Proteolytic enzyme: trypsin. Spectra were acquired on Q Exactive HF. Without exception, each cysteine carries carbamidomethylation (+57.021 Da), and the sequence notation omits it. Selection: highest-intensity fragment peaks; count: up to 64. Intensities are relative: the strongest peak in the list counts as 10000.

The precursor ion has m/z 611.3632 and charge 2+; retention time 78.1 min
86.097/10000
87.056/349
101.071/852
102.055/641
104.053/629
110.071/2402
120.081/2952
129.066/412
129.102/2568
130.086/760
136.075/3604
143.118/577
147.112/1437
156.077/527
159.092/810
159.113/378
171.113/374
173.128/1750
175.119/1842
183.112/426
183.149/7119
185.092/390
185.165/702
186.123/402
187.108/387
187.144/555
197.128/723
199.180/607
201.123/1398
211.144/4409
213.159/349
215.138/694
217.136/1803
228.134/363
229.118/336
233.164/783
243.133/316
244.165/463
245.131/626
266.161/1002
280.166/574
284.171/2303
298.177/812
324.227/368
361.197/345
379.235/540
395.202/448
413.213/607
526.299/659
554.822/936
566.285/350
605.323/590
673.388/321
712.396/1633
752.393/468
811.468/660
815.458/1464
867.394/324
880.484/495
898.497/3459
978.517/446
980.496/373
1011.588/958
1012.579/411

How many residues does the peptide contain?
Number of residues: 11.

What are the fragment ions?
86.10  imm. L/I
102.06  imm. E
110.07  imm. H
129.10  y1-H2O
130.09  y1-NH3
147.11  y1
159.11  internal SV-CO
173.13  internal IS-CO
183.11  internal IS-H2O
183.15  a2
185.17  internal VL-CO
187.11  internal SV
201.12  internal IS
211.14  b2
213.16  internal VL
215.14  internal LE-CO
243.13  internal LE
266.16  y2-H2O
280.17  internal PIS-H2O
284.17  y2
298.18  internal PIS
324.23  b3
395.20  y3-H2O
413.21  y3
526.30  y4
554.82  y10²⁺
712.40  y6
811.47  y7
880.48  y8-H2O
898.50  y8
1011.59  y9

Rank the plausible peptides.
#1 LPISVSVLEHK	99%

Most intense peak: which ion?
The ion imm. L/I gives the peak at m/z 86.097; it corresponds to the immonium ion of leucine or isoleucine.